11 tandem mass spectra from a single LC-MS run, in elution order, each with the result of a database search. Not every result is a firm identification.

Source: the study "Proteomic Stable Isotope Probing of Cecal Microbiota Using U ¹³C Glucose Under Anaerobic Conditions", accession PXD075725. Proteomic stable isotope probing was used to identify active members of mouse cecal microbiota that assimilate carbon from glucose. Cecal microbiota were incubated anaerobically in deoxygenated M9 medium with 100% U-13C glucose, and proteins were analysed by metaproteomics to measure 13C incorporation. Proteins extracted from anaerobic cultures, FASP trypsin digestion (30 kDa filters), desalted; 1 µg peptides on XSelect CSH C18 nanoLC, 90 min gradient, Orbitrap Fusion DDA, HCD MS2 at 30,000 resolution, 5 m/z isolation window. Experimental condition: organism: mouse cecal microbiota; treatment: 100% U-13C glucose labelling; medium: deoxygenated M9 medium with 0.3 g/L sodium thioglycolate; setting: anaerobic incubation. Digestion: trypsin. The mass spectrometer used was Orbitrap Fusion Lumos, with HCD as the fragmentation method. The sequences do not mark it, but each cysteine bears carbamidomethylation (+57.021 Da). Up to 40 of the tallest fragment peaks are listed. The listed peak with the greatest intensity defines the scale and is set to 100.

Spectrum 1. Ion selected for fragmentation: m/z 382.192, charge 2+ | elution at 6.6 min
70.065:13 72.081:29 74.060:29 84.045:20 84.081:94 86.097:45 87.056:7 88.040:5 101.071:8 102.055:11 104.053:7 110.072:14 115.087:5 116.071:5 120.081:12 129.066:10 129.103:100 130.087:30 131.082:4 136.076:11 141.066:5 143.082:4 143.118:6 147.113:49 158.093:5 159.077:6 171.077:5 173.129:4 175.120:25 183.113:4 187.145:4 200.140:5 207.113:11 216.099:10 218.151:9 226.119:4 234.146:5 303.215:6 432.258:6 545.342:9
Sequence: no peptide assigned
Precursor neutral mass: 762.369 Da

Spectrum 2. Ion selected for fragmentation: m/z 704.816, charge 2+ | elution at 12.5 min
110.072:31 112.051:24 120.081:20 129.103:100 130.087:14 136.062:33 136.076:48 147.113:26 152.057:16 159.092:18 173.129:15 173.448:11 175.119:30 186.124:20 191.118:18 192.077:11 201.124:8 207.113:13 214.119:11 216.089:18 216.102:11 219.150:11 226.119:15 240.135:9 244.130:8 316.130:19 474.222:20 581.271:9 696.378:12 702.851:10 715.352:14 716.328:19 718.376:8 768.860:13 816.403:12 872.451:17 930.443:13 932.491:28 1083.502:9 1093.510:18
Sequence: WEYNTSGTTGHR (prob. 90%)
Explained intensity: 27%; Precursor neutral mass: 1407.617 Da; Order taken from the database: W1-E2, S6-H11
Assignments: 136.076 [immonium Y], 110.072 [immonium H], 175.119 [y1], 316.130 [b2], 1093.510 [y10], 159.092 [immonium W], 715.352 [y7], 930.443 [y9], 816.403 [y8]

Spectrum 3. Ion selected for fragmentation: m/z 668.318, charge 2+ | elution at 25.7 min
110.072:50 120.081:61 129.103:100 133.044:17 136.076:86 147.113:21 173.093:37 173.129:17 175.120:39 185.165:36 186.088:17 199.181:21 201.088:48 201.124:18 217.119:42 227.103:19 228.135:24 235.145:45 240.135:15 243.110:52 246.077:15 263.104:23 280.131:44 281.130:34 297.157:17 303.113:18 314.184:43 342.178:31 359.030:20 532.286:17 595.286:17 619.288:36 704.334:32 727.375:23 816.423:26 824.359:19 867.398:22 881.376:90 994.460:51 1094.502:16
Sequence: AGNVIGGGDFASDR (prob. 90%)
Explained intensity: 31%; Precursor neutral mass: 1334.621 Da; Order taken from the database: A1-N3, G7-D9, F10-D13
Assignments: 881.376 [y9], 120.081 [immonium F], 243.110 [b3], 994.460 [y10], 314.184 [a4], 175.120 [y1], 342.178 [b4], 228.135 [IGG internal], 824.359 [y8], 595.286 [y5]

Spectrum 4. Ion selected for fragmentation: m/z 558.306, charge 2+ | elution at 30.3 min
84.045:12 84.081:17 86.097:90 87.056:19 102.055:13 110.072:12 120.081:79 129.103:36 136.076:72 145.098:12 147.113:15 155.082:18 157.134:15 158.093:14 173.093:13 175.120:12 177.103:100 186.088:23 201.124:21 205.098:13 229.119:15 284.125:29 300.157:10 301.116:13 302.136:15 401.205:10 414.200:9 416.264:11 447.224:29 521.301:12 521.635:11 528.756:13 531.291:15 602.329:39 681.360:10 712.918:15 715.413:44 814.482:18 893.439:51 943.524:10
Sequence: GLETIPTATGR (prob. 75%) or none of these (prob. 25%)
Precursor neutral mass: 1114.597 Da
Assignments: 86.097 [immonium L/I], 715.413 [y7], 602.329 [y6], 158.093 [y1-NH3], 102.055 [immonium E], 84.045 [immonium E-H2O], 175.120 [y1], 401.205 [b4], 300.157 [b3]

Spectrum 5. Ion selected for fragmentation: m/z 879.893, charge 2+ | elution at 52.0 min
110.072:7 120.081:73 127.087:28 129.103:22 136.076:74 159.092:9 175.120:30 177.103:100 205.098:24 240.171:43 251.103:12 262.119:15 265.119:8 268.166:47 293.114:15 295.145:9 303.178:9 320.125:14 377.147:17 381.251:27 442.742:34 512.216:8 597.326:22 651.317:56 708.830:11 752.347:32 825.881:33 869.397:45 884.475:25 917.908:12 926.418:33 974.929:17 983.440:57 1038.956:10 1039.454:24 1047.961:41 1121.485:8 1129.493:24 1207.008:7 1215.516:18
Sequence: not identified
Precursor neutral mass: 1757.771 Da

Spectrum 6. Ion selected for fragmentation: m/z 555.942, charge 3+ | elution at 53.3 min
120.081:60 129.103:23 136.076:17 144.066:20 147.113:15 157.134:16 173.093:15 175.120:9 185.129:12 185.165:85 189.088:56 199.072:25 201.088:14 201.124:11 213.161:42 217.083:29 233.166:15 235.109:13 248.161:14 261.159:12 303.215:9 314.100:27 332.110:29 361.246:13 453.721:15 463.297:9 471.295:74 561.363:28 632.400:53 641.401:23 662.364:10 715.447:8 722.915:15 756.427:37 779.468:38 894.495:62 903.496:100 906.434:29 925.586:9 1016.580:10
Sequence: AEFEAVIPDFDKER (prob. 40%) or none of these (prob. 60%)
Precursor neutral mass: 1664.804 Da
Assignments: 120.081 [immonium F], 906.434 [y7], 453.721 [y7^2+], 173.093 [a2], 201.088 [b2], 175.120 [y1]
Probable co-eluting peptide: DTDFASILTK [z=2] - 147.113 [y1], 217.083 [b2], 248.161 [y2], 332.110 [b3], 361.246 [y3], 561.363 [y5], 632.400 [y6], 779.468 [y7], 894.495 [y8]

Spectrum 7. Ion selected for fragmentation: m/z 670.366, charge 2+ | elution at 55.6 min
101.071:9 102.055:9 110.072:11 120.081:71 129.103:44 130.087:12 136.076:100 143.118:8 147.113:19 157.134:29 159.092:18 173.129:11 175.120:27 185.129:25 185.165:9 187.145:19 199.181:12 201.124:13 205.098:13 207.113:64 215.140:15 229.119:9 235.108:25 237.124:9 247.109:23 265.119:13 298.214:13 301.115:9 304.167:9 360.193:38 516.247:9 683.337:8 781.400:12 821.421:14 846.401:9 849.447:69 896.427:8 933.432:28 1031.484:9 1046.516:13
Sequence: YTLLPESYVVR (prob. 70%) or none of these (prob. 30%)
Precursor neutral mass: 1338.717 Da
Assignments: 136.076 [immonium Y], 849.447 [y7], 360.193 [b3-H2O], 175.120 [y1], 247.109 [b2-H2O], 265.119 [b2], 102.055 [immonium E], 237.124 [a2]

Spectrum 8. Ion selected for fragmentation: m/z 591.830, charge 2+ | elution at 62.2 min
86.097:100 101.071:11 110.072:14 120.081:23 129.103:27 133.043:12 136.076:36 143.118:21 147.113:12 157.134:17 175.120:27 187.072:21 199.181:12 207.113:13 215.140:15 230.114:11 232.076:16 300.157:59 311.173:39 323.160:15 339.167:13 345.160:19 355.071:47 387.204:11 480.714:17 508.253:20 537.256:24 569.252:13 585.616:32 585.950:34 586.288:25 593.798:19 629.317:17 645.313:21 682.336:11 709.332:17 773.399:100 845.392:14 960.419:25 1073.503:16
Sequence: none found
Precursor neutral mass: 1181.645 Da
Some peaks fit a peptide that may have been co-isolated: QGGICAIIDAEHAFDR [z=3] - 175.120 [y1], 508.253 [y4], 645.313 [y5], 845.392 [y7], 960.419 [y8], 1073.503 [y9]

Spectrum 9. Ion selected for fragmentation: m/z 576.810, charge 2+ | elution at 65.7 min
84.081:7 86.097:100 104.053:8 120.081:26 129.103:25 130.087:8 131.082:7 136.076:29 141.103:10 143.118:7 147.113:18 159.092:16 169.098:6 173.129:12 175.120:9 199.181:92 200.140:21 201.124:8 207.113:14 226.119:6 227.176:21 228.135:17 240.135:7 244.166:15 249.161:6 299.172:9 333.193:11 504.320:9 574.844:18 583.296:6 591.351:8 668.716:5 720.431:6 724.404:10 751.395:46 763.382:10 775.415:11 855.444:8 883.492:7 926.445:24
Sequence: IIYWLDMAK (prob. 65%) or none of these (prob. 35%)
Precursor neutral mass: 1151.605 Da
Assignments: 86.097 [immonium L/I], 199.181 [a2], 136.076 [immonium Y], 129.103 [y1-H2O], 926.445 [y7], 227.176 [b2], 200.140 [y2-H2O], 147.113 [y1], 159.092 [immonium W], 763.382 [y6], 201.124 [y2-NH3], 130.087 [y1-NH3], 104.053 [immonium M], 84.081 [immonium K-NH3]

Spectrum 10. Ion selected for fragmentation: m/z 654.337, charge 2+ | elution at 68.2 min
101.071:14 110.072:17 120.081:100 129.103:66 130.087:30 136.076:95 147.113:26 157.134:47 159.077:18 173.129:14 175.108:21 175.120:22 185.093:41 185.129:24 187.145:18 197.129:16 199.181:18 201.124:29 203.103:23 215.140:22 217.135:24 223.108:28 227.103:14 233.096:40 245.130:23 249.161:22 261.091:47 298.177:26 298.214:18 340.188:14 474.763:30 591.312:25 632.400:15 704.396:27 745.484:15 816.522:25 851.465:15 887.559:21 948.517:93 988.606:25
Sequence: EMVPFISELSR (prob. 95%)
Explained intensity: 33%; Precursor neutral mass: 1306.659 Da; Order taken from the database: E1-M2, S7-S10
Assignments: 120.081 [immonium F], 948.517 [y8], 261.091 [b2], 233.096 [a2], 474.763 [y8^2+], 704.396 [y6], 591.312 [y5], 175.120 [y1], 851.465 [y7]

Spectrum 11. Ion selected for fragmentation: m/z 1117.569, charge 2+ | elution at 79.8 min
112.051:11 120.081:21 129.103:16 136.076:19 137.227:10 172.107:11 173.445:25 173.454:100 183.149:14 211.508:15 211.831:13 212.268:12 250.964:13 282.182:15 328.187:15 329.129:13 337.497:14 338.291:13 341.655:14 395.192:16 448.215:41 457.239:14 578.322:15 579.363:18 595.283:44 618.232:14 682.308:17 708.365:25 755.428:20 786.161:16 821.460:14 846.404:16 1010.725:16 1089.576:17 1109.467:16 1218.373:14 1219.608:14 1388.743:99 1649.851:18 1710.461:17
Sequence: VLDEQNFPIDELLLFGSER (prob. 90%)
Explained intensity: 37%; Precursor neutral mass: 2233.123 Da; Order taken from the database: V1-D3, E4-Q5, N6-F7, P8-L12, G16-R19
Assignments: 1388.743 [y12], 595.283 [y5], 448.215 [y4], 708.365 [y6], 120.081 [immonium F], 1649.851 [y14], 682.308 [b6-NH3], 846.404 [b7], 328.187 [b3], 821.460 [y7]